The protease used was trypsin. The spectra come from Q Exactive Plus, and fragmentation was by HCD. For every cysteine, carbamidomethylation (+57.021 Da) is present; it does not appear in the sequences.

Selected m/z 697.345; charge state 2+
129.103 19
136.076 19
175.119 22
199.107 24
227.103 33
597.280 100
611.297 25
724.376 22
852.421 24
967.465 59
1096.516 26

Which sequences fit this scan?
  LSPEDQLYCLR [near certain, 99%]

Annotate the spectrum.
{"175.119": "y(1)+", "611.297": "y(4)+", "724.376": "y(5)+", "967.465": "y(7)+", "1096.516": "y(8)+", "597.280": "y(9)++", "199.107": "int(PE-CO)", "227.103": "int(PE)", "136.076": "imm(Y)"}

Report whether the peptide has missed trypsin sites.
No site was missed.